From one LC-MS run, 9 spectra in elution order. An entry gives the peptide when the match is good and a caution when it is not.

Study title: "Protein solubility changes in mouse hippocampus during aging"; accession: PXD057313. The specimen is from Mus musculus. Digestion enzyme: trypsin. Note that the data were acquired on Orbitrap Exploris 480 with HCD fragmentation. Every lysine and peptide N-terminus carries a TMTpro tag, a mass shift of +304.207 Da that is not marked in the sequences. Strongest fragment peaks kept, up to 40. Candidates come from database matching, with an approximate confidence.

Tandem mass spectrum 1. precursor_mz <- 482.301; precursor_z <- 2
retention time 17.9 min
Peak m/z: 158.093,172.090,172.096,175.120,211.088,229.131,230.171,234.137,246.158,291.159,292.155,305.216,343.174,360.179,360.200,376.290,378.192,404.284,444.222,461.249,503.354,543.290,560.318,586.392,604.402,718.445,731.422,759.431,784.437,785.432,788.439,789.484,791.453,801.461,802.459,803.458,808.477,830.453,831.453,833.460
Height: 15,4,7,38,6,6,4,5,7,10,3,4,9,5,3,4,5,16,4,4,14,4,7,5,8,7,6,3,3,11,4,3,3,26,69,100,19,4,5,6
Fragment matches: 175.120: y1 +R; 246.158: y2 +A; 360.200: y4 +GG; 560.318: y6 +LS; 404.284: b1 +V; 604.402: b3 +LS; 718.445: b5 +GG; 789.484: b6 +A; 158.093: y1-NH3; 229.131: y2-NH3; 343.174: y4-NH3; 172.090: y4-NH3²⁺; 543.290: y6-NH3; 586.392: b3-H2O; 376.290: a1; 305.216: intact tag
Potential peptides:
#1 VLSGGAR (long shot)

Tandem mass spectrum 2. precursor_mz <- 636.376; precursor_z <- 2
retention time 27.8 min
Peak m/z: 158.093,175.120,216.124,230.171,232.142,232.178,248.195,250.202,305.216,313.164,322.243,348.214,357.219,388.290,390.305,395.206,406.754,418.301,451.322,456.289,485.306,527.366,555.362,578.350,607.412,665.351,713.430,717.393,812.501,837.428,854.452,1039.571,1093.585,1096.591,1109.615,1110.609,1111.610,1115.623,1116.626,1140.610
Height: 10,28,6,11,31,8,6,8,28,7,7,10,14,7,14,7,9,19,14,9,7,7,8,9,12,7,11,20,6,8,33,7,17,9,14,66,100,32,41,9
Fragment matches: 175.120: y1 +R; 232.142: y2 +G; 717.393: y7; 854.452: y8 +H; 418.301: b1 +L; 555.362: b2 +H; 713.430: b4 +GT; 357.219: b4²⁺; 812.501: b5 +V; 406.754: b5²⁺; 456.289: b6²⁺ +V; 158.093: y1-NH3; 837.428: y8-NH3; 348.214: b4-H2O²⁺; 390.305: a1; 527.366: a2; 395.206: internal HGTV; 305.216: intact tag
Potential peptides:
#1 LHGTVVEGR (very likely)

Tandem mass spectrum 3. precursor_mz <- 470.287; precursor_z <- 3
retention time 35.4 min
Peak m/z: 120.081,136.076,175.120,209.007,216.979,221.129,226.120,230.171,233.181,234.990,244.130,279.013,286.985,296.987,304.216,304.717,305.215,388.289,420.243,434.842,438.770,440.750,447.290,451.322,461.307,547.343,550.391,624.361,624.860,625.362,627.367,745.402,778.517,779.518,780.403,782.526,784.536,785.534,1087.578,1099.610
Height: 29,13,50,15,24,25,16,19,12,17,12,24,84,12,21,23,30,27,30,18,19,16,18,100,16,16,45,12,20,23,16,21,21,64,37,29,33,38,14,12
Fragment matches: 451.322: y1 +K; 304.216: y2²⁺ +R; 438.770: y5²⁺ +DPG; 420.243: b1 +D; 745.402: b4 +LDP; 305.215: intact tag
Potential peptides:
#1 DLDPGRK (likely)

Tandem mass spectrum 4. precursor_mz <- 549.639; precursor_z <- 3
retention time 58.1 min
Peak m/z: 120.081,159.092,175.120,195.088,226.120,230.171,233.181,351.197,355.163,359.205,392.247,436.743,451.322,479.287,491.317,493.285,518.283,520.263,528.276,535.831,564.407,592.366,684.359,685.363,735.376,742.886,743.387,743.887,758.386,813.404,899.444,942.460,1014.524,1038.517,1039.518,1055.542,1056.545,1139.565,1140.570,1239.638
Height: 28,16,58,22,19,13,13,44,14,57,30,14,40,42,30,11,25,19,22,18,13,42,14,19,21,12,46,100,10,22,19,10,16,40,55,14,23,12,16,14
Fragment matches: 175.120: y1 +R; 359.205: y3 +PS; 351.197: y5²⁺ +WR; 1055.542: y8 +PQE; 528.276: y8²⁺; 392.247: b1 +S; 491.317: b2 +V; 592.366: b3 +T; 684.359: y5-NH3; 813.404: y6-NH3; 1038.517: y8-NH3; 1139.565: y9-NH3; 355.163: internal PQE; 159.092: imm. W; 1140.570: y9-NH3+i
Potential peptides:
#1 SVTPQEWRPSR (very likely)

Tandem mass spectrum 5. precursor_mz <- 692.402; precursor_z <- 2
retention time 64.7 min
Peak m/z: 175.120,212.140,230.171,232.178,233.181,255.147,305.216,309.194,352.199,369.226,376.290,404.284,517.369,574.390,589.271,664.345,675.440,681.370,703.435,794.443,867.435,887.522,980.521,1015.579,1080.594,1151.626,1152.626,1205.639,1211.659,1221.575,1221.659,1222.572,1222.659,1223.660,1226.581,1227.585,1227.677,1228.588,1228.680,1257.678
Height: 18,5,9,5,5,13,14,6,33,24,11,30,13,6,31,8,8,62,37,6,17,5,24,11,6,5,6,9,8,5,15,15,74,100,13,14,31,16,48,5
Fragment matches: 175.120: y1 +R; 369.226: y3 +PP; 681.370: y6 +PSQ; 867.435: y8 +GE; 980.521: y9 +L; 404.284: b1 +V; 517.369: b2 +L; 574.390: b3 +G; 703.435: b4 +E; 887.522: b6 +PS; 1015.579: b7 +Q; 255.147: y2-NH3; 352.199: y3-NH3; 664.345: y6-NH3; 376.290: a1; 675.440: a4; 305.216: intact tag
Potential peptides:
#1 VLGEPSQPPR (very likely)

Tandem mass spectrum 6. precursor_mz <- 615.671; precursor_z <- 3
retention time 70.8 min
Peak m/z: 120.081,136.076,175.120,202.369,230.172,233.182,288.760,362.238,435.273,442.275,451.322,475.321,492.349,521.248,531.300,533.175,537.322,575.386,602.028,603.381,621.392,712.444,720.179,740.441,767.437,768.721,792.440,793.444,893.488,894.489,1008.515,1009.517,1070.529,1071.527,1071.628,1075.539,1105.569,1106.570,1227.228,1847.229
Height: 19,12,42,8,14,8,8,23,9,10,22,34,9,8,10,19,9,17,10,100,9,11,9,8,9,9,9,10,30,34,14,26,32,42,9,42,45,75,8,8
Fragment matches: 175.120: y1 +R; 435.273: y3 +FI; 792.440: y6 +QQT; 893.488: y7 +T; 1008.515: y8 +D; 1105.569: y9 +P; 362.238: b1 +G; 475.321: b2 +L; 603.381: b3 +Q; 740.441: b4 +H; 575.386: a3; 712.444: a4; 120.081: imm. F; 894.489: y7+i
Potential peptides:
#1 GLQHPDTQQTFIR (near certain)

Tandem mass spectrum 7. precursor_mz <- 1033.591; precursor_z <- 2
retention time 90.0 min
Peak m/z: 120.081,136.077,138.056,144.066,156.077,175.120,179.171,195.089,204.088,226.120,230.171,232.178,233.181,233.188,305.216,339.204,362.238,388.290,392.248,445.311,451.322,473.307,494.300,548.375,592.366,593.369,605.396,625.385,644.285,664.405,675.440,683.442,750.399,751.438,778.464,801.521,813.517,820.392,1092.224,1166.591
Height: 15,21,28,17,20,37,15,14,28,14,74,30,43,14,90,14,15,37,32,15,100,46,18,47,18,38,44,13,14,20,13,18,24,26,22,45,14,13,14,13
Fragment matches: 451.322: y1 +K; 548.375: y2 +P; 605.396: y3 +G; 801.521: y5 +PV; 392.248: b1 +S; 750.399: b5; 1166.591: b9; 305.216: intact tag
Potential peptides:
#1 SAAESISESVPVGPK (very likely)

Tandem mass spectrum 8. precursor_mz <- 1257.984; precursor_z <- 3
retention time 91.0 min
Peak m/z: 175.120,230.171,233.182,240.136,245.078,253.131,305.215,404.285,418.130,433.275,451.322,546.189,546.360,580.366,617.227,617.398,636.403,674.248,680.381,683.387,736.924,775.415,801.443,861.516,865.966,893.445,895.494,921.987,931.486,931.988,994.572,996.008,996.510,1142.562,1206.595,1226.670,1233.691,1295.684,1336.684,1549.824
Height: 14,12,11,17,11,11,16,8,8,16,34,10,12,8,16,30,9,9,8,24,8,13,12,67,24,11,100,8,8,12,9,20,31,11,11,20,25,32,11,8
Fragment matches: 451.322: y1 +K; 580.366: y2 +E; 895.494: y5 +PSM; 994.572: y6 +V; 1233.691: y9 +PAA; 680.381: b7²⁺; 736.924: b8²⁺ +L; 801.443: b9²⁺ +E; 865.966: b10²⁺ +E; 931.486: b11²⁺ +M; 996.008: b12²⁺ +E; 240.136: internal PAA; 305.215: intact tag; 931.988: b11²⁺+i; 996.510: b12²⁺+i
Potential peptides:
#1 SKSMTSELEEMEYEQQPAAVPSMEK (very likely)

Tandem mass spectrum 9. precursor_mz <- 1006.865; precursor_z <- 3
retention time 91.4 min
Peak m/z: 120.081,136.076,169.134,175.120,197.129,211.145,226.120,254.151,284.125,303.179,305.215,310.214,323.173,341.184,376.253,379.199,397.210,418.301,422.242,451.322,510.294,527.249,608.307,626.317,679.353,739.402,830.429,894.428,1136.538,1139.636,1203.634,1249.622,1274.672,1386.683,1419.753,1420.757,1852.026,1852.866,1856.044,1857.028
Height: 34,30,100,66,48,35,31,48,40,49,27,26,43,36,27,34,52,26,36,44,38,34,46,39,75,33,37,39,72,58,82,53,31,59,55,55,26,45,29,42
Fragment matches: 175.120: y1 +R; 1419.753: y13; 679.353: b9²⁺; 136.076: imm. Y; 305.215: intact tag; 1420.757: y13+i
Potential peptides:
#1 DRTSYTLTDLEPGAEYIISITAER (toss-up)